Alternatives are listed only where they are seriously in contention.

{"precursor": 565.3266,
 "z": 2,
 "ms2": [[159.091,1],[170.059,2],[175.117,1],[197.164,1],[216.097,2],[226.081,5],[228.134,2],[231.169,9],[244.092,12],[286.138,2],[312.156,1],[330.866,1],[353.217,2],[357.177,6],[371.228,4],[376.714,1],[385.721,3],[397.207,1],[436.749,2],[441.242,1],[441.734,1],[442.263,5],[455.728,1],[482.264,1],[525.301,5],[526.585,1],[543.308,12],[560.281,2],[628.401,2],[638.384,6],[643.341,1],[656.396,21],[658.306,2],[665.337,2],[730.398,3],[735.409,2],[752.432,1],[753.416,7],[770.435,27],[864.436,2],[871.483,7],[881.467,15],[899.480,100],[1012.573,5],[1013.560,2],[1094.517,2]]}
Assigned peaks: y2+ (231.169), b3+ (371.228), b4+ (442.263), b5+ (543.308), b6+ (656.396), b7+ (770.435), b7++ (385.721), b8+ (899.480), b9+ (1012.573), b3-H2O+ (353.217), b5-H2O+ (525.301), b6-H2O+ (638.384), b7-H2O+ (752.432), b7-NH3+ (753.416), b7-H2O++ (376.714), b8-H2O+ (881.467), b8-H2O++ (441.242), b8-NH3++ (441.734), a6+ (628.401), a8+ (871.483), int(NE-CO) (216.097), int(NE-H2O) (226.081), int(IN) (228.134), int(NE) (244.092), int(INE) (357.177)
Candidate: KLEATINELV
Probability correct: 0.99
PTMs: none; Elemental formula: C50H88N12O17; Calculated monoisotopic mass: 1128.6390 Da; Precursor mass error: -0.3 ppm; Explained intensity: 88%; Source protein: Thioredoxin (TXN, P10599); Position in protein: 96-105; Protein's organism: Homo sapiens; Observed mass: 1128.639 Da; Cleavage: one end was not made by the enzyme; Order not fixed by the main ion series: K1-E3

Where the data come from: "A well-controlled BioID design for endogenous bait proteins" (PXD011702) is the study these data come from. This one is from Homo sapiens. Proteins were subjected to digestion with trypsin. Which instrument? Q Exactive. Where isotope peaks gave a fragment's charge, it was converted to its singly charged m/z.